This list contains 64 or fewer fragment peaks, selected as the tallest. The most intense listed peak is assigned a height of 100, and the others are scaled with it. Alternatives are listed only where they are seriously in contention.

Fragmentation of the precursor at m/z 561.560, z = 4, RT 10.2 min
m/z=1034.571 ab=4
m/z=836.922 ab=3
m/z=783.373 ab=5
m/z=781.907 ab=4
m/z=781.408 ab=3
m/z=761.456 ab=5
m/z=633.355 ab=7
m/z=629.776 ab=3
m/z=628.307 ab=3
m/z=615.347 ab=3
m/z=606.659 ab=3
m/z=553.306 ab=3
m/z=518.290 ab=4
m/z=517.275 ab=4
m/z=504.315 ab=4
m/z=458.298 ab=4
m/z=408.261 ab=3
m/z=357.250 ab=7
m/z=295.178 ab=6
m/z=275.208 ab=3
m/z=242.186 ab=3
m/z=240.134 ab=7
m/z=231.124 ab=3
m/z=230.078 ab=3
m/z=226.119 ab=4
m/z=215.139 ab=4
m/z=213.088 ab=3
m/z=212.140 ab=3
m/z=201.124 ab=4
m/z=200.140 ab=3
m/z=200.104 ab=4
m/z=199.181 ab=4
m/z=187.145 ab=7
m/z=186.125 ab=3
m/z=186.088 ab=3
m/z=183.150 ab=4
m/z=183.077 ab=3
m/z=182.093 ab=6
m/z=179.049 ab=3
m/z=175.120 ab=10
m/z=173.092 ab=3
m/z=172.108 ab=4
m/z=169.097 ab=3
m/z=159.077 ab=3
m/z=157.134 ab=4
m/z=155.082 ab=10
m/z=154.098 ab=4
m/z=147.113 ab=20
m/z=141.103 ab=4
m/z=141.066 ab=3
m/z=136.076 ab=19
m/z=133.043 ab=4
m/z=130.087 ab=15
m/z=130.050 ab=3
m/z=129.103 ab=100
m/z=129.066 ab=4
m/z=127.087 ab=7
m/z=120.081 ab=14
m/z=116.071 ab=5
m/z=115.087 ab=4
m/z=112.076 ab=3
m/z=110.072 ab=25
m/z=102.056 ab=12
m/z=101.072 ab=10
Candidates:
- QALLKQGQDNLSSVKETQKK (confidence 90%)
Modified residues: none; Formula: C95H167N29O33; Calculated monoisotopic mass: 2242.2281 Da; Source protein: Endoplasmic reticulum resident protein 29 (ERP29, P30040); Taxon: Homo sapiens; Order taken from the database: Q1-A2, K5-Q6, G7-L11, S12-V14, T17-Q18
Assigned peaks:
m/z=1034.571 ab=4 ann=y9
m/z=836.922 ab=3 ann=y15-NH3^2+
m/z=783.373 ab=5 ann=unassigned
m/z=781.907 ab=4 ann=y14^2+ isotope
m/z=781.408 ab=3 ann=y14^2+
m/z=761.456 ab=5 ann=y6
m/z=633.355 ab=7 ann=y5
m/z=629.776 ab=3 ann=unassigned
m/z=628.307 ab=3 ann=unassigned
m/z=615.347 ab=3 ann=y5-H2O
m/z=606.659 ab=3 ann=y16^3+
m/z=553.306 ab=3 ann=unassigned
m/z=518.290 ab=4 ann=unassigned
m/z=517.275 ab=4 ann=unassigned
m/z=504.315 ab=4 ann=y4
m/z=458.298 ab=4 ann=unassigned
m/z=408.261 ab=3 ann=b4-H2O
m/z=357.250 ab=7 ann=unassigned
m/z=295.178 ab=6 ann=b3-H2O
m/z=275.208 ab=3 ann=y2
m/z=242.186 ab=3 ann=unassigned
m/z=240.134 ab=7 ann=unassigned
m/z=231.124 ab=3 ann=unassigned
m/z=230.078 ab=3 ann=unassigned
m/z=226.119 ab=4 ann=unassigned
m/z=215.139 ab=4 ann=unassigned
m/z=213.088 ab=3 ann=unassigned
m/z=212.140 ab=3 ann=unassigned
m/z=201.124 ab=4 ann=unassigned
m/z=200.140 ab=3 ann=unassigned
m/z=200.104 ab=4 ann=b2
m/z=199.181 ab=4 ann=unassigned
m/z=187.145 ab=7 ann=unassigned
m/z=186.125 ab=3 ann=unassigned
m/z=186.088 ab=3 ann=unassigned
m/z=183.150 ab=4 ann=unassigned
m/z=183.077 ab=3 ann=b2-NH3
m/z=182.093 ab=6 ann=b2-H2O
m/z=179.049 ab=3 ann=unassigned
m/z=175.120 ab=10 ann=unassigned
m/z=173.092 ab=3 ann=unassigned
m/z=172.108 ab=4 ann=a2
m/z=169.097 ab=3 ann=unassigned
m/z=159.077 ab=3 ann=unassigned
m/z=157.134 ab=4 ann=unassigned
m/z=155.082 ab=10 ann=unassigned
m/z=154.098 ab=4 ann=unassigned
m/z=147.113 ab=20 ann=y1
m/z=141.103 ab=4 ann=unassigned
m/z=141.066 ab=3 ann=unassigned
m/z=136.076 ab=19 ann=unassigned
m/z=133.043 ab=4 ann=unassigned
m/z=130.087 ab=15 ann=y1-NH3
m/z=130.050 ab=3 ann=unassigned
m/z=129.103 ab=100 ann=y1-H2O
m/z=129.066 ab=4 ann=unassigned
m/z=127.087 ab=7 ann=unassigned
m/z=120.081 ab=14 ann=unassigned
m/z=116.071 ab=5 ann=unassigned
m/z=115.087 ab=4 ann=unassigned
m/z=112.076 ab=3 ann=unassigned
m/z=110.072 ab=25 ann=unassigned
m/z=102.056 ab=12 ann=imm(E)
m/z=101.072 ab=10 ann=a1

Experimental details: The sample was prepared from Homo sapiens. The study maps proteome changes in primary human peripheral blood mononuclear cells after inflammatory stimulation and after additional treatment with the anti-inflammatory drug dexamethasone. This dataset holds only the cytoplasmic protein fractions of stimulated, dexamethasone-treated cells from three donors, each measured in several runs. Experimental condition: material: peripheral blood mononuclear cells; treatment: inflammatory stimulation plus dexamethasone; extract: cytoplasmic proteins. The protease here was trypsin. These are HCD spectra.